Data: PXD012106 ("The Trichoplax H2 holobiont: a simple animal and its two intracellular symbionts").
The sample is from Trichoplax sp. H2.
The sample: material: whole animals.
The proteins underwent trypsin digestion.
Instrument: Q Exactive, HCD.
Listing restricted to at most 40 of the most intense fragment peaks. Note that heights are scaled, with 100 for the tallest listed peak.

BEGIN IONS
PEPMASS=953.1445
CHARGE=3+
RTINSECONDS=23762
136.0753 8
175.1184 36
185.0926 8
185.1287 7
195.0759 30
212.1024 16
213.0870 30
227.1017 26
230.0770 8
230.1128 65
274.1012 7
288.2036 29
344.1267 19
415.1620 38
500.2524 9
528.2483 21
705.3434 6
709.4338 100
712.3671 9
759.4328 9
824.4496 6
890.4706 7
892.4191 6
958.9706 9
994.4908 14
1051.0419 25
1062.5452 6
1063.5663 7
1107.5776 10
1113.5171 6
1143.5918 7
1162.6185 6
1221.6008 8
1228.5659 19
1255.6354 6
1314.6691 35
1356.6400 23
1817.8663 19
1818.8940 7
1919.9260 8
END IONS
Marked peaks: 175.1184 [y1 +R] | 288.2036 [y2 +I] | 709.4338 [y6] | 824.4496 [y7 +D] | 1113.5171 [y9 +C[Carbamidomethyl]E] | 1228.5659 [y10 +D] | 1356.6400 [y11 +K] | 1817.8663 [y15] | 958.9706 [y16^2+ +V] | 994.4908 [y17^2+ +A] | 1051.0419 [y18^2+ +L] | 1107.5776 [y19^2+ +I] | 1314.6691 [y23^2+] | 230.1128 [b2 +TQ] | 1255.6354 [b12] | 212.1024 [b2-H2O] | 213.0870 [b2-NH3] | 185.1287 [int AI] | 344.1267 [int PDM] | 415.1620 [int PDMA] | 528.2483 [int PDMAI]
Top candidate: TQPDMAILAVNTFVKDC[Carbamidomethyl]EDPNPLIR (confidence 0.99)
Chemical formula: C124H201N33O40S2; Monoisotopic mass: 2856.4150 Da; Mass error: -1.2 ppm; Share of listed intensity explained: 75%; Backbone bonds with an ion: 14 of 24; Measured neutral mass: 2856.412 Da